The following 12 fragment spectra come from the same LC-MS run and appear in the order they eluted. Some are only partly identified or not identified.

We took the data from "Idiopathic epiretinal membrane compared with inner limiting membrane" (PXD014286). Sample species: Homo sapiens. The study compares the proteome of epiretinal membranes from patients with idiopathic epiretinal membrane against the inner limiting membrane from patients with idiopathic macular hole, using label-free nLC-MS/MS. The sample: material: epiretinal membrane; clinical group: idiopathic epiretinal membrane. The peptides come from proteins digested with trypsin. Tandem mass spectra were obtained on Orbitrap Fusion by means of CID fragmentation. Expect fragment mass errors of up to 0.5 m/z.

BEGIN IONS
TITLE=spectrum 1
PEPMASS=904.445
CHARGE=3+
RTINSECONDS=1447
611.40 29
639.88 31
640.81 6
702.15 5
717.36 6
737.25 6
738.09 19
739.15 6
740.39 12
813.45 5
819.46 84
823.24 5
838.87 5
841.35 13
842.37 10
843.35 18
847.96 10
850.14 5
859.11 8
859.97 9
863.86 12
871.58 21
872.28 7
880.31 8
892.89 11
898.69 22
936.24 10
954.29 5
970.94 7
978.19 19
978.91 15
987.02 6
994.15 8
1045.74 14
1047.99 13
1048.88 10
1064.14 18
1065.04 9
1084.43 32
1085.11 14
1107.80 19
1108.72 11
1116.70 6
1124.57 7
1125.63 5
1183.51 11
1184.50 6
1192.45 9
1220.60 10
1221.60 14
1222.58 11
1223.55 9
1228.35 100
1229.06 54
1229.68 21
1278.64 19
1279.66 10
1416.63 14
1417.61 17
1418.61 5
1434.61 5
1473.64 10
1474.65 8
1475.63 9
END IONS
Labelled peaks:
740.39 y8
841.35 y9
954.29 y10
1124.57 y12
1221.60 y13
611.40 y13^2
1278.64 y14
639.88 y14^2
738.09 y16^2
871.58 y19^2
978.19 y21^2
1107.80 y24^2
1228.35 y27^2
819.46 y27^3
717.36 b16^2
936.24 b21^2
1192.45 b27^2
1220.60 b14-17
898.69 prec-18^3
1125.63 y12 M+1
1222.58 y13 M+1
1279.66 y14 M+1
Proposed sequence: QGAP[+15.9949]GASGDRGPP[+15.9949]GPVGPP[+15.9949]GLTGPAGEPGR (prob. 35%); or another sequence or form (prob. 65%)

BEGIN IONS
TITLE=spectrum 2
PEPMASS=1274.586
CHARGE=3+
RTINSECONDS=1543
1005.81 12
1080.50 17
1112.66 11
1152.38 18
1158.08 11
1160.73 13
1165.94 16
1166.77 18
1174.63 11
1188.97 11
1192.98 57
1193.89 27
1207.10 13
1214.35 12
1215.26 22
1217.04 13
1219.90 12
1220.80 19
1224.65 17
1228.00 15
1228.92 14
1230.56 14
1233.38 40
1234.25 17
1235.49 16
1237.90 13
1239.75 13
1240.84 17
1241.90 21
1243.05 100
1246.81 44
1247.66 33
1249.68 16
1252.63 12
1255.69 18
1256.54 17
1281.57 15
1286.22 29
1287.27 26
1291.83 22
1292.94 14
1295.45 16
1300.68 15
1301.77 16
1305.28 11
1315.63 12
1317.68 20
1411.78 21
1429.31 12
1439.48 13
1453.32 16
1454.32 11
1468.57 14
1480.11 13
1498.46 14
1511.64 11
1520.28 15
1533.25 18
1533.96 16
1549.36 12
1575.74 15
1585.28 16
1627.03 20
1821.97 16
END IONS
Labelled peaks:
1192.98 y32^3
1300.68 b24^2
1429.31 b26^2
1315.63 y11-18
Proposed sequence: DQEDSDGHLSVNLEYAPTEGTLDIKEDMSEPQEK via the M+2 peak (prob. 35%); or another sequence or form (prob. 65%)

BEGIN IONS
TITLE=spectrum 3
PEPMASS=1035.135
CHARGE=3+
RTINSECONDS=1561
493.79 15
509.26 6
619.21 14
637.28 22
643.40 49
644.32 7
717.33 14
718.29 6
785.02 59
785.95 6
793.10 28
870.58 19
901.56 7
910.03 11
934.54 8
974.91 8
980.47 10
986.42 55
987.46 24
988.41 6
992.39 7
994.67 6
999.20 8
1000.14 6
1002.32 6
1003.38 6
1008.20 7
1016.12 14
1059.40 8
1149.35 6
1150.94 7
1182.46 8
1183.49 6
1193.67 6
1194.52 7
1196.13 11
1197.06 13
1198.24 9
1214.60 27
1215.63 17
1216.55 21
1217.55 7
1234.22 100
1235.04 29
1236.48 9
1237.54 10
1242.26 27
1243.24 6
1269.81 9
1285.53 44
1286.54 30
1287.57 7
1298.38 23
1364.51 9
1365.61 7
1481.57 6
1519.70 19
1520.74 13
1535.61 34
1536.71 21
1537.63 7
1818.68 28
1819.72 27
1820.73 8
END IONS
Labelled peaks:
717.33 y7
986.42 y10
493.79 y10^2
1285.53 y13
643.40 y13^2
785.02 y16^2
870.58 y18^2
934.54 y19^2
1008.20 y20^2
1234.22 y25^2
1269.81 y26^2
1298.38 y27^2
509.26 b6
637.28 b8
1236.48 b14
1364.51 b15
1535.61 b17
1818.68 b20
910.03 b20^2
1059.40 b23^2
1194.52 b26^2
1237.54 b27^2
619.21 b8-18
718.29 y7 M+1
987.46 y10 M+1
1286.54 y13 M+1
1365.61 b15 M+1
1536.71 b17 M+1
1819.72 b20 M+1
Proposed sequence: GP[+15.9949]P[+15.9949]GPAGAP[+15.9949]GPQGFQGNPGEP[+15.9949]GEP[+15.9949]GVSGPM[+15.9949]GPR (prob. 10%); or GPP[+15.9949]GP[+15.9949]AGAP[+15.9949]GPQGFQGNPGEP[+15.9949]GEP[+15.9949]GVSGPM[+15.9949]GPR (prob. 10%); or GP[+15.9949]P[+15.9949]GPAGAP[+15.9949]GPQGFQGNPGEP[+15.9949]GEP[+15.9949]GVSGP[+15.9949]MGPR (prob. 10%); or GP[+15.9949]P[+15.9949]GPAGAP[+15.9949]GPQGFQGNPGEP[+15.9949]GEP[+15.9949]GVSGPMGP[+15.9949]R (prob. 10%); or another sequence or form (prob. 60%)
Positional isomers that this scan does not fully resolve.

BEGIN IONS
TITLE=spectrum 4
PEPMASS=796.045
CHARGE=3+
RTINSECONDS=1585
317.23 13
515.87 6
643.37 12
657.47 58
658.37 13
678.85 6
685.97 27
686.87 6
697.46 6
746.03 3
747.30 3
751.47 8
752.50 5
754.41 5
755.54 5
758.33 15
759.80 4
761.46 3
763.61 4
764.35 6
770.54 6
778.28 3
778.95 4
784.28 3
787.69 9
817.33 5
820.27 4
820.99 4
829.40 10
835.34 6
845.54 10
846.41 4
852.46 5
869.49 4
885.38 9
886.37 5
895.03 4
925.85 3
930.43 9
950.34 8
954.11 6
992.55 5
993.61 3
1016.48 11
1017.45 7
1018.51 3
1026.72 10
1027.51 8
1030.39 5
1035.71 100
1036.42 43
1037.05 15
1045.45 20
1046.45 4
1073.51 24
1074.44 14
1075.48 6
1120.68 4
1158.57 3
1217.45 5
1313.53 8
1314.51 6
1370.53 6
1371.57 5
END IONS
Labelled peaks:
317.23 y3
820.27 y8
1030.39 y10
515.87 y10^2
1313.53 y13
657.47 y13^2
1370.53 y14
685.97 y14^2
751.47 y15^2
845.54 y17^2
895.03 y18^2
930.43 y19^2
697.46 b7
754.41 b8
885.38 b9
1016.48 b10
1073.51 b11
678.85 b14^2
954.11 b20^2
1035.71 b21^2
1120.68 b23^2
1026.72 b21-18^2
1045.45 a11
950.34 y20-17^2 or y20-18^2
886.37 b9 M+1
1017.45 b10 M+1
1074.44 b11 M+1
1314.51 y13 M+1
1371.57 y14 M+1
Proposed sequence: REALGAVGMMGP[+15.9949]P[+15.9949]GPP[+15.9949]GP[+15.9949]P[+15.9949]GYP[+15.9949]GK (prob. 35%); or REALGAVGMMGP[+15.9949]P[+15.9949]GP[+15.9949]P[+15.9949]GPP[+15.9949]GYP[+15.9949]GK (prob. 35%); or another sequence or form (prob. 30%)
Positional isomers that this scan does not fully resolve.

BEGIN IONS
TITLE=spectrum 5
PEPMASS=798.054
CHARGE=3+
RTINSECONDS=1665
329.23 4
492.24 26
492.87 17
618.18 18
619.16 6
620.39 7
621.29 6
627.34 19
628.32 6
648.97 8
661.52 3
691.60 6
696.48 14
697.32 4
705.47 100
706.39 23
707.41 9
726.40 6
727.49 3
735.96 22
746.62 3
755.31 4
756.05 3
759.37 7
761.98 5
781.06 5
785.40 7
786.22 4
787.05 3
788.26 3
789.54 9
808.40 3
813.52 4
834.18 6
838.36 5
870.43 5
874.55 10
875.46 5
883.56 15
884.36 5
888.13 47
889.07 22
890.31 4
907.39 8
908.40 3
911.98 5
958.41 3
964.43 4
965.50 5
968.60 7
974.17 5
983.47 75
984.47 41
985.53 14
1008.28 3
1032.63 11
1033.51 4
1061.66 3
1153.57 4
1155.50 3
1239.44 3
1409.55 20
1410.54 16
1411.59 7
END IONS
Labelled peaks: no ion series assigned
Proposed sequence: not identified

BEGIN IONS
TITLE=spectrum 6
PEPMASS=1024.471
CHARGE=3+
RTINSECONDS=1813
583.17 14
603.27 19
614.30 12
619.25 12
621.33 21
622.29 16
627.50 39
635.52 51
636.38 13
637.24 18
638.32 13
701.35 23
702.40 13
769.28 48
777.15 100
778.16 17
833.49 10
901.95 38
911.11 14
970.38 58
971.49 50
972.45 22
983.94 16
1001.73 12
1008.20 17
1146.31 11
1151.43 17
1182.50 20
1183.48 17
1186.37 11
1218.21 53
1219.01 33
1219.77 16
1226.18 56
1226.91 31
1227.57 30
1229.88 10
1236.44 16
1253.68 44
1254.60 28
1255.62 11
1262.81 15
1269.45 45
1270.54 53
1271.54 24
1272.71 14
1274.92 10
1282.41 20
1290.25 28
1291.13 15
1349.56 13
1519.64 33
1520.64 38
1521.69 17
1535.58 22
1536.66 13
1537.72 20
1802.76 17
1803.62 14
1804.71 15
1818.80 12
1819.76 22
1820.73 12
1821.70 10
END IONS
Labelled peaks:
614.30 y6
701.35 y7
970.38 y10
1269.45 y13
635.52 y13^2
777.15 y16^2
1218.21 y25^2
1253.68 y26^2
1282.41 y27^2
637.24 b8
1519.64 b17
1802.76 b20
901.95 b20^2
1186.37 b26^2
1229.88 b27^2
619.25 b8-18
702.40 y7 M+1
1520.64 b17 M+1
1803.62 b20 M+1
Proposed sequence: GP[+15.9949]P[+15.9949]GPAGAPGPQGFQGNPGEP[+15.9949]GEP[+15.9949]GVSGPMGPR (prob. 15%); or GPP[+15.9949]GPAGAPGP[+15.9949]QGFQGNPGEP[+15.9949]GEP[+15.9949]GVSGPMGPR (prob. 10%); or GP[+15.9949]PGPAGAP[+15.9949]GPQGFQGNPGEP[+15.9949]GEP[+15.9949]GVSGPMGPR (prob. 10%); or another sequence or form (prob. 65%)
Positional isomers that this scan does not fully resolve.

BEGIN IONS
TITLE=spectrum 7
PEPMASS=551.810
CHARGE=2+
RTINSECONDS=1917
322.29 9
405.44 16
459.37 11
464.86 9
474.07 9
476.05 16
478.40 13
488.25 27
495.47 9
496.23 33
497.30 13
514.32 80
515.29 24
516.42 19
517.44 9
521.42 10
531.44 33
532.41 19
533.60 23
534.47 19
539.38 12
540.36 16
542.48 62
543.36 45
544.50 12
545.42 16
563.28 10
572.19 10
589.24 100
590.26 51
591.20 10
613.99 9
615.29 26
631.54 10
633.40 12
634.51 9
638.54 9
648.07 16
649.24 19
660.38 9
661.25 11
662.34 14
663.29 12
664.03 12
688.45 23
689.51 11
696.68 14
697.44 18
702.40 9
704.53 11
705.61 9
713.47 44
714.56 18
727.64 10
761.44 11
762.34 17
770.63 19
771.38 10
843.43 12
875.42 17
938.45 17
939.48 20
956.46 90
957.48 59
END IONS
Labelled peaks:
488.25 y4
589.24 y5
702.40 y6
514.32 b5
615.29 b6
843.43 b8
956.46 b9
572.19 y5-17
496.23 b5-18
938.45 b9-18
939.48 b9-17
542.48 prec-18^2
497.30 b5-18 M+1
515.29 b5 M+1
590.26 y5 M+1
957.48 b9 M+1
Proposed sequence: VISTITNNIQ (prob. 99%)
Elemental formula: C47H83N13O17
Protein's organism: Homo sapiens

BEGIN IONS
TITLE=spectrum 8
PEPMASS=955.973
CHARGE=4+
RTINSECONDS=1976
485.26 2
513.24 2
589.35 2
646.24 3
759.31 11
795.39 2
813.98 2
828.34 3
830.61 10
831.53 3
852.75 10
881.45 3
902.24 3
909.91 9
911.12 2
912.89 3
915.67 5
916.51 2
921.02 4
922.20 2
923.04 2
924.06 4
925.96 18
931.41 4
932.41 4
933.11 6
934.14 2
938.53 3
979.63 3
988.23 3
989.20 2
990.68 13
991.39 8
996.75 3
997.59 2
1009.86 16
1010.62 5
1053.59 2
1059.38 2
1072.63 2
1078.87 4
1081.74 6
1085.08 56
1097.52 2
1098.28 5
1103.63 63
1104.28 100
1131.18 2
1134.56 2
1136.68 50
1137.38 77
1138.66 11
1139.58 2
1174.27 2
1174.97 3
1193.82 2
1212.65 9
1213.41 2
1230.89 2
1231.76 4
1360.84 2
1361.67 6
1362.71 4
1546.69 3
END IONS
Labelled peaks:
589.35 y5
646.24 y6
931.41 y9
1361.67 y13
996.75 y19^2
759.31 y22^3
990.68 y29^3
1009.86 y30^3
1103.63 y33^3
1136.68 y34^3
1212.65 y37^3
513.24 b6
795.39 b9
1360.84 b15
915.67 b20^2
979.63 b21^2
830.61 b18^2 or y16^2
1362.71 y13 M+1
Proposed sequence: GEGGIVGPQGP[+15.9949]P[+15.9949]GPKGEP[+15.9949]GLQGFP[+15.9949]GKP[+15.9949]GFLGEVGPP[+15.9949]GM[+15.9949]R (prob. 10%); or GEGGIVGPQGPP[+15.9949]GP[+15.9949]KGEP[+15.9949]GLQGFP[+15.9949]GKP[+15.9949]GFLGEVGPP[+15.9949]GM[+15.9949]R (prob. 10%); or GEGGIVGPQGP[+15.9949]P[+15.9949]GPKGEP[+15.9949]GLQGFP[+15.9949]GKP[+15.9949]GFLGEVGP[+15.9949]P[+15.9949]GMR (prob. 5%); or GEGGIVGPQGPP[+15.9949]GP[+15.9949]KGEP[+15.9949]GLQGFP[+15.9949]GKP[+15.9949]GFLGEVGP[+15.9949]P[+15.9949]GMR (prob. 5%); or another sequence or form (prob. 70%)
Positional isomers that this scan does not fully resolve.

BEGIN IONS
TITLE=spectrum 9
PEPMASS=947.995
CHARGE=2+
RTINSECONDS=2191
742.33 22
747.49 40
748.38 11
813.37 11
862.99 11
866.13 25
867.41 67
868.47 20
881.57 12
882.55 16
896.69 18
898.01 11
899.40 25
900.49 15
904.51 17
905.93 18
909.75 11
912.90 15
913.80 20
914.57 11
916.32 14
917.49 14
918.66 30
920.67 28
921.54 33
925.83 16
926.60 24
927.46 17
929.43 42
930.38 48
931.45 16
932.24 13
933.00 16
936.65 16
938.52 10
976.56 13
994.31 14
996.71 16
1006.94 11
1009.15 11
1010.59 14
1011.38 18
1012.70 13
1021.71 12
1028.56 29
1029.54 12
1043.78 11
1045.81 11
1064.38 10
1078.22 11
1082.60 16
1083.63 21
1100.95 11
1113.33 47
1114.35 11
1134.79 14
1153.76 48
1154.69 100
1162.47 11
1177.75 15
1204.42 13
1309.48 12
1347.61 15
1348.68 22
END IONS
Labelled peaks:
867.41 y8
1082.60 y10
1153.76 y11
742.33 b7
813.37 b8
1028.56 b10
882.55 b9-18
1010.59 b10-18
868.47 y8 M+1
1029.54 b10 M+1
Proposed sequence: GNNIMLVASQPALQGPER (prob. 35%); or another sequence or form (prob. 65%)

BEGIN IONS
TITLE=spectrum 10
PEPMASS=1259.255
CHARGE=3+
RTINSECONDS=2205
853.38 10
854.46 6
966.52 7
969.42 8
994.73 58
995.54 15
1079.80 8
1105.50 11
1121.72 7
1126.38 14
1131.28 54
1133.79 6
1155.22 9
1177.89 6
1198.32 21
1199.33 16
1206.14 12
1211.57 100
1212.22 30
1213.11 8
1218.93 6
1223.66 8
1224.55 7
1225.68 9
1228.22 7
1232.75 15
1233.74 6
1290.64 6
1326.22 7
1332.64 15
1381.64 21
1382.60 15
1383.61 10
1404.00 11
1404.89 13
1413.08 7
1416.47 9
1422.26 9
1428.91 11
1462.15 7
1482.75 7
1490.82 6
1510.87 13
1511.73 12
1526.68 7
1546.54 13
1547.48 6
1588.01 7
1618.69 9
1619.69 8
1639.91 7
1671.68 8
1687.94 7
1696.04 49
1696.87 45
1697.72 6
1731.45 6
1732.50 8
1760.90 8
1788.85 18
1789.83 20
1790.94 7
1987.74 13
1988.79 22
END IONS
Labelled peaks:
853.38 y9
966.52 y10
1126.38 y11
1381.64 y14
1987.74 y19
994.73 y19^2
1079.80 y21^2
1177.89 y23^2
1206.14 y24^2
1404.00 y28^2
1546.54 y31^2
1696.04 y34^2
1131.28 y34^3
1731.45 y35^2
1211.57 y37^3
969.42 b11
1618.69 b18
1788.85 b20
1133.79 b24^2
1198.32 b25^2
1462.15 b30^2
1490.82 b31^2
1510.87 y30^2 or y15
854.46 y9 M+1
1382.60 y14 M+1
1619.69 b18 M+1
1789.83 b20 M+1
Proposed sequence: GSP[+15.9949]GAP[+15.9949]GEAGRP[+15.9949]GLP[+15.9949]GPVGLP[+15.9949]GFC[+57.0215]EP[+15.9949]AAC[+57.0215]LGASAYASAR (prob. 35%); or another sequence or form (prob. 65%)

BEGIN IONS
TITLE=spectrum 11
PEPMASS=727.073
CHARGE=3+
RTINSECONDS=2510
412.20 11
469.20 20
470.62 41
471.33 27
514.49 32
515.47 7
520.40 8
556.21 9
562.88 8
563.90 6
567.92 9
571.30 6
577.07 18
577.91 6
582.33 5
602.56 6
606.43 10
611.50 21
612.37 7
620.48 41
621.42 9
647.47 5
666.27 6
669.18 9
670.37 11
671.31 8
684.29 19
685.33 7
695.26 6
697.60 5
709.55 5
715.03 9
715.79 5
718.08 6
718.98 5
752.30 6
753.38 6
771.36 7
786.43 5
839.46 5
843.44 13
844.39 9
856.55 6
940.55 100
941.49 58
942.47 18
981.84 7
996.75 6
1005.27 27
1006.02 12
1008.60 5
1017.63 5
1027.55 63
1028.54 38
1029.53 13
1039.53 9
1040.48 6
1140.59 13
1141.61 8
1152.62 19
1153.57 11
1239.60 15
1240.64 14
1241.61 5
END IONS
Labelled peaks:
786.43 y7
843.44 y8
940.55 y9
470.62 y9^2
1027.55 y10
514.49 y10^2
1140.59 y11
1005.27 y20^2
469.20 b5
582.33 b6
752.30 b8
839.46 b9
1039.53 b11
520.40 b11^2
1152.62 b12
577.07 b12^2
1239.60 b13
620.48 b13^2
669.18 b14^2
567.92 b12-18^2
611.50 b13-18^2
844.39 y8 M+1
941.49 y9 M+1
1028.54 y10 M+1
1040.48 b11 M+1
1141.61 y11 M+1
1153.57 b12 M+1
1240.64 b13 M+1
Proposed sequence: GP[+15.9949]P[+15.9949]GKP[+15.9949]GLSSLLSPGDINLLAK (prob. 70%); or another sequence or form (prob. 30%)

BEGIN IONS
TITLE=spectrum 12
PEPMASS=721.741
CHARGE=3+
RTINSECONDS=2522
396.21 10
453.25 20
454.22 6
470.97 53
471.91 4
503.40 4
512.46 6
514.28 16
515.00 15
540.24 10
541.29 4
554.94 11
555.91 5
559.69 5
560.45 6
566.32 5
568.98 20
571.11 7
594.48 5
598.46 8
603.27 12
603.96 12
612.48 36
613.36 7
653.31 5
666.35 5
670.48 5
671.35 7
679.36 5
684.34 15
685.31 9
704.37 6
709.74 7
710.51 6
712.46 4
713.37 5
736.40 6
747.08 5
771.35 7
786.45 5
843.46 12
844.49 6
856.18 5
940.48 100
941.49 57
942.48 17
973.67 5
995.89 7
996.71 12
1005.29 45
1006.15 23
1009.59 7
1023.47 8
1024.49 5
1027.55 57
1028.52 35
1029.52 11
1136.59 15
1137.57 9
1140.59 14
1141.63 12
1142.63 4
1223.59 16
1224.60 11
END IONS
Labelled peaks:
786.45 y7
843.46 y8
940.48 y9
470.97 y9^2
1027.55 y10
514.28 y10^2
1140.59 y11
856.18 y17^2
1005.29 y20^2
453.25 b5
566.32 b6
736.40 b8
1023.47 b11
512.46 b11^2
1136.59 b12
568.98 b12^2
1223.59 b13
612.48 b13^2
747.08 b16^2
973.67 b20^2
540.24 y5-18
603.27 b13-18^2
454.22 b5 M+1
844.49 y8 M+1
941.49 y9 M+1
1024.49 b11 M+1
1028.52 y10 M+1
1137.57 b12 M+1
1141.63 y11 M+1
1224.60 b13 M+1
Proposed sequence: GPP[+15.9949]GKP[+15.9949]GLSSLLSPGDINLLAK (prob. 70%); or another sequence or form (prob. 30%)